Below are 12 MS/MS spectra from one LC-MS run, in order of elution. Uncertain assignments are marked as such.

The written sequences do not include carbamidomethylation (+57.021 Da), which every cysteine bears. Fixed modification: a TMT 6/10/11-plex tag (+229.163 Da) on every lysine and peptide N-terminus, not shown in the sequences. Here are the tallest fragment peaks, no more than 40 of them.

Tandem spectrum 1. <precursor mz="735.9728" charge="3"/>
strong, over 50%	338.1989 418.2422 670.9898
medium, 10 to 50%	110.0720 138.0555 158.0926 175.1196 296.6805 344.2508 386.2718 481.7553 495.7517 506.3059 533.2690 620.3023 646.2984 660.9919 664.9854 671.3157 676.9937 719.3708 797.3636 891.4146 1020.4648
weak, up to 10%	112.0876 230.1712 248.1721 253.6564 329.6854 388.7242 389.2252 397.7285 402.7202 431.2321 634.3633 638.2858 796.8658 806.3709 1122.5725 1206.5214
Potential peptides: {"RHS[Phospho]T[Phospho]EGEEGDVSDVGSR": "99%"}
Formula: C78[13C]4H135N26[15N]O40P2
Monoisotopic mass: 2204.8939 Da
Identified fragments:
mz,ion
418.24,y4
719.37,y7
296.68,b3-H3PO4++
110.07,imm H
175.12,y1
620.30,y6
386.27,b1
533.27,y5
1020.46,y10
891.41,y9
506.31,b2-NH3
158.09,y1-NH3
253.66,b2-NH3++
1206.52,y12
230.17,whole tag
112.09,imm R-NH3

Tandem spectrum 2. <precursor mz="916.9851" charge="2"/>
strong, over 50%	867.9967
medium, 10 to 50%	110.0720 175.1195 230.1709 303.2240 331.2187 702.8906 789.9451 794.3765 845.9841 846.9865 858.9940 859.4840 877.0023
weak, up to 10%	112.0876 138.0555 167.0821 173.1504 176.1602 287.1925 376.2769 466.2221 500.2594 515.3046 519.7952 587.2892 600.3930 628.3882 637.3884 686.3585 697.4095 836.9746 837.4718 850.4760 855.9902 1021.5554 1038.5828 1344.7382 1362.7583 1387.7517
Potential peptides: {"TPSIS[Phospho]PVRVSPNNR": "99%"}
Formula: C72[13C]4H131N23[15N]O26P
Monoisotopic mass: 1831.9509 Da
Identified fragments:
mz,ion
868.00,p-H3PO4++
230.17,whole tag
331.22,b1
702.89,y13-H3PO4++
303.22,a1
175.12,y1
697.41,b5-H3PO4
519.80,y9++
500.26,y4
112.09,imm R-NH3
600.39,a4
587.29,y5
515.30,b3
1038.58,y9
628.39,b4
686.36,y6
1021.56,y9-NH3

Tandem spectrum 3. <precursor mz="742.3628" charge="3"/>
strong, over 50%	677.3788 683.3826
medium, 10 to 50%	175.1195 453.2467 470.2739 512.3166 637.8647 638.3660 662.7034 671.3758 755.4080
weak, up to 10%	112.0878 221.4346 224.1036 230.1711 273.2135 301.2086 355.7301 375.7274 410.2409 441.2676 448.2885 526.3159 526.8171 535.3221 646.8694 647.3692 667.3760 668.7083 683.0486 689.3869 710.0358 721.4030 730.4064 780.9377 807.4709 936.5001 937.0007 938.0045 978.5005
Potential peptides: {"AAS[Phospho]LRGGVGAPGS[Phospho]PSTPPTR": "80%", "AAS[Phospho]LRGGVGAPGSPST[Phospho]PPTR": "10%"}
Identified fragments (top candidate):
mz,ion
470.27,y4
755.41,y7
453.25,y4-NH3
175.12,y1
230.17,whole tag
441.27,b3-H3PO4
526.82,b10-H3PO4++ isotope
978.50,y10-H3PO4
526.32,b10-H3PO4++
301.21,b1
355.73,b5-H3PO4++
112.09,imm R-NH3
273.21,a1

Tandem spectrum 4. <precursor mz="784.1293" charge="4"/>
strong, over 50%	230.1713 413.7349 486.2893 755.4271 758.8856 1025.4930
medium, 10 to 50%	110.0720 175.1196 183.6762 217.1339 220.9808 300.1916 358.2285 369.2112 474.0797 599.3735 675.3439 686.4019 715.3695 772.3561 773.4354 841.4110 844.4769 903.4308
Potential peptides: {"QAGLSSAAAPFSSDSPRPTHPS[Phospho]PQSSTR": "90%"}
Formula: C126[13C]4H207N39[15N]O48P
Monoisotopic mass: 3132.4829 Da
Identified fragments:
mz,ion
755.43,b6-H2O
230.17,whole tag
1025.49,y19-H3PO4++
486.29,b3
758.89,y14-H3PO4++
675.34,y6
841.41,y8-H3PO4
599.37,b4
175.12,y1
844.48,b7
686.40,b5
903.43,y17-H3PO4++
773.44,b6
715.37,y13-H3PO4++
358.23,b1
110.07,imm H

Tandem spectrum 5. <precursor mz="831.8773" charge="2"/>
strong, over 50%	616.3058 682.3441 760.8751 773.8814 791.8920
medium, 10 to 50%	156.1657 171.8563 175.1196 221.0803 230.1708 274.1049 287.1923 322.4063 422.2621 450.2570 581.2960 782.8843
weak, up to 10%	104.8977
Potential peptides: {"GYMTPTS[Phospho]PAGSER": "90%", "GYMTPT[Phospho]SPAGSER": "10%"}
Formula: C64[13C]4H109N17[15N]O26PS
Monoisotopic mass: 1661.7323 Da
Identified fragments (top candidate):
mz,ion
682.34,b4
616.31,y6
175.12,y1
782.88,p-H3PO4++
581.30,b3
450.26,b2
230.17,whole tag
287.19,b1
422.26,a2
274.10,int GSE

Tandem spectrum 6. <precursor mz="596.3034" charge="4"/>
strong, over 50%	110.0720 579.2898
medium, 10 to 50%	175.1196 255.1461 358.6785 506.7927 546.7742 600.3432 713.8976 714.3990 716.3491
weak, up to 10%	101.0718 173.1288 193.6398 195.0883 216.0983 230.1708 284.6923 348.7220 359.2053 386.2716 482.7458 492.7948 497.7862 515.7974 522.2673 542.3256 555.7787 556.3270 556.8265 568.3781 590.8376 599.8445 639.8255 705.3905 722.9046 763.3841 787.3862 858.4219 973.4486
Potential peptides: {"RIS[Phospho]QTSQVSIDAAHGYSPR": "98%"}
Formula: C95[13C]4H162N30[15N]O35P
Monoisotopic mass: 2381.1692 Da
Identified fragments:
mz,ion
110.07,imm H
579.29,y5
358.68,y6++
714.40,b11-H3PO4++ isotope
713.90,b11-H3PO4++
255.15,y2-NH3
716.35,y6
506.79,b7-H3PO4++
546.77,b7-H2O++
600.34,b9-H3PO4++ isotope
175.12,y1
195.09,int HG
284.69,b3-H3PO4++
973.45,y9
522.27,y4
639.83,b9-H2O++
101.07,imm Q
599.84,b9-H3PO4++
230.17,whole tag
787.39,y7
556.83,b8-H3PO4++ isotope
556.33,b8-H3PO4++
348.72,b4-H3PO4++
193.64,b1++
216.10,int SQ
858.42,y8
359.21,y3
555.78,b7++
482.75,b6-H2O++
568.38,b3-H3PO4
386.27,b1

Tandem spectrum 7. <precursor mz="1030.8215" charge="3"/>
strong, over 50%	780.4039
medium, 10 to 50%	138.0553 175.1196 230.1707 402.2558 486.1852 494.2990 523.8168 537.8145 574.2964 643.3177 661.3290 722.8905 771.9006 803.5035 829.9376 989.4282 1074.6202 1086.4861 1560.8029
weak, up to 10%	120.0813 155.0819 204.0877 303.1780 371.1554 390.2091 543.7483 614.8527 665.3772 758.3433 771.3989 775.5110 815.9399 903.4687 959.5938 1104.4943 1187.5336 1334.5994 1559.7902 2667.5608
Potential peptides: {"SKEPSSPGTDDVFTPGSSDS[Phospho]PSSQR": "90%"}
Formula: C120[13C]8H203N32[15N]2O52P
Monoisotopic mass: 3089.4232 Da
Identified fragments:
mz,ion
780.40,b11++
574.30,y5
1086.49,y11-H3PO4
230.17,whole tag
829.94,b12++
722.89,b10++
537.81,b6++
402.26,b3++
486.19,int PGTDD
1074.62,b6
643.32,y6-H3PO4
803.50,b3
494.30,b5++
989.43,y10-H3PO4
175.12,y1
771.90,b11-H2O++ isotope
120.08,imm F
771.40,b11-H2O++
903.47,b13++
1334.60,y13-H3PO4
775.51,a3
1187.53,y12-H3PO4
543.75,y11-H3PO4++
303.18,y2
155.08,int PG
665.38,b9++
390.21,y3
614.85,b8++
1559.79,b11
758.34,y7-H3PO4
371.16,int PGTD

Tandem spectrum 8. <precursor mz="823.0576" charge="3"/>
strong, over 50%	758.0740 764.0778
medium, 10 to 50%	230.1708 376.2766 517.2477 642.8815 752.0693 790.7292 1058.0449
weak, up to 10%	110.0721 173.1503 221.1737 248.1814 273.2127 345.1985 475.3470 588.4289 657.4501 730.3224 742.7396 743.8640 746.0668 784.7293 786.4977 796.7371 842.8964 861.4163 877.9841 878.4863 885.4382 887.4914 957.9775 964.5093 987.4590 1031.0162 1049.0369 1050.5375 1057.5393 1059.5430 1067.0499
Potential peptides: {"DGDSGSLGS[Phospho]PSASRES[Phospho]LVK": "60%", "DGDSGSLGS[Phospho]PS[Phospho]ASRESLVK": "15%", "DGDSGSLGS[Phospho]PSAS[Phospho]RESLVK": "10%"}
Identified fragments (top candidate):
mz,ion
230.17,whole tag
517.25,b3
376.28,y1
642.88,y10-H3PO4++
345.20,b1
588.43,y3
987.46,b9-H3PO4
475.35,y2
786.50,y5-H3PO4
730.32,b6-H2O
657.45,y4-H3PO4
861.42,b7

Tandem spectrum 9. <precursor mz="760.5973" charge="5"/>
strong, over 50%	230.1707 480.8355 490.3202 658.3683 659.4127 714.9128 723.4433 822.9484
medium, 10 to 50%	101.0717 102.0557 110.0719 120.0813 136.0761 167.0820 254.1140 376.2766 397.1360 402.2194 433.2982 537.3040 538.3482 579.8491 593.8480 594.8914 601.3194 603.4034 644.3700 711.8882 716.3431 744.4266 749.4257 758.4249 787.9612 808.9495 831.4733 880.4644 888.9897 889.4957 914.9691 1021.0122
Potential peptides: {"GDAAGDKLELSEDS[Phospho]PNSEQELDKIGGK": "95%"}
Formula: C147[13C]16H269N36[15N]4O60P
Monoisotopic mass: 3797.9383 Da
Identified fragments:
mz,ion
230.17,whole tag
658.37,b9++
490.32,y3
480.84,y5++
723.44,y9++
714.91,b10++
822.95,b12++
659.41,y8++
594.89,y7++
758.42,b11++
538.35,y6++
101.07,imm Q
914.97,b14-H3PO4++
537.30,b7++
593.85,b8++
102.06,imm E
402.22,b2
831.47,y11++
787.96,y10++
716.34,b6
603.40,y4
880.46,b13++
749.43,b11-H2O++
601.32,b5
433.30,y2
376.28,y1

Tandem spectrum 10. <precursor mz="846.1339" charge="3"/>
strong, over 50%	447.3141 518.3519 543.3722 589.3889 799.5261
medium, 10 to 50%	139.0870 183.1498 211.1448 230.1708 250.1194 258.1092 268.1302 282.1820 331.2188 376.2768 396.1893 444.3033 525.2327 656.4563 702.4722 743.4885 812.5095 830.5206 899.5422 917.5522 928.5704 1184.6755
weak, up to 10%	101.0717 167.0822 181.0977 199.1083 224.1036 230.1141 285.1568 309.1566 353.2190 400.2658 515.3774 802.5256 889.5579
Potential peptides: {"TLVLSSSPTS[Phospho]PTQEPLAAAK": "75%", "TLVLSSSPT[Phospho]SPTQEPLAAAK": "10%", "TLVLSSSPTSPT[Phospho]QEPLAAAK": "10%"}
Identified fragments (top candidate):
mz,ion
799.53,y6
589.39,y4
543.37,b3
518.35,y3
447.31,y2
376.28,y1
656.46,b4
917.55,b7
183.15,int PL-CO
899.54,b7-H2O
230.17,whole tag
444.30,b2
743.49,b5
211.14,int PL
812.51,b6-H2O
830.52,b6
331.22,b1
282.18,int PLA
702.47,y5
928.57,y7
258.11,int QE
1184.68,b10-H3PO4
889.56,a7
400.27,y6++
101.07,imm Q
515.38,a3
199.11,int PT
181.10,int PT-H2O
353.22,int PLAA
802.53,a6
230.11,int TQ

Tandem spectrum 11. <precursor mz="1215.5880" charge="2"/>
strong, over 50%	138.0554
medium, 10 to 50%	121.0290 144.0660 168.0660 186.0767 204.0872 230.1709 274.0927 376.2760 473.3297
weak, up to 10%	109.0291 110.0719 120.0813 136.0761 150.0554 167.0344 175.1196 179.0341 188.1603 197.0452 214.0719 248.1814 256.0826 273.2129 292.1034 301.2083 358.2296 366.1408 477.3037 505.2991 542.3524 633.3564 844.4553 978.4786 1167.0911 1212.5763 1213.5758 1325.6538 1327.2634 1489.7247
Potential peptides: {"AGFQTEDFSLYACAS[Phospho]PK": "98%"}
Formula: C100[13C]8H163N22[15N]2O35PS
Monoisotopic mass: 2429.1380 Da
Identified fragments:
mz,ion
230.17,whole tag
473.33,y2
376.28,y1
978.48,b7
633.36,b4
505.30,b3
1213.58,b9 isotope
301.21,b1
273.21,a1
358.23,b2
1212.58,b9
477.30,a3
120.08,imm F
844.46,y6-H3PO4
136.08,imm Y
1325.65,b10
542.35,y3-H3PO4

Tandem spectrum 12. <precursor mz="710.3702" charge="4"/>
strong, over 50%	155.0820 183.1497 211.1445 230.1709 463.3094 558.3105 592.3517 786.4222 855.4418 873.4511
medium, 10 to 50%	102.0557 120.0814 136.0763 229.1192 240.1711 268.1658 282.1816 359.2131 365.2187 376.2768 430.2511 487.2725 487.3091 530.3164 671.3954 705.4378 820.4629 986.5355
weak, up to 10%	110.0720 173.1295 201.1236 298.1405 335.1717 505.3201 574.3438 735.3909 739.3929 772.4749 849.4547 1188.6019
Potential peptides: {"EAGALDSLPGIPLATSS[Phospho]EDLEKS": "45%", "EAGALDSLPGIPLATS[Phospho]SEDLEKS": "35%", "EAGALDSLPGIPLAT[Phospho]SSEDLEKS": "20%"}
Identified fragments (top candidate):
mz,ion
558.31,b4
230.17,whole tag
155.08,int PG
786.42,b6
183.15,int LP-CO
211.14,int LP
873.45,b7
592.35,y3
463.31,y2
855.44,b7-H2O
282.18,int PLA
671.40,b5
268.17,int LPG
487.27,b3
820.46,y5
986.54,b8
430.25,b2
487.31,int EK
705.44,y4
530.32,a4
229.12,int LD
359.21,b1
365.22,int PGIP
102.06,imm E
574.34,y3-H2O
201.12,int SL
173.13,int SL-CO

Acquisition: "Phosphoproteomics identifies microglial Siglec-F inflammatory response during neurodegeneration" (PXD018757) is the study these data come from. In terms of species, the sample is from Mus musculus. The sample: method: TMT labelled, phosphopeptide enrichment, LC-MS/MS. Digestion was done with trypsin. The spectra were recorded with HCD fragmentation.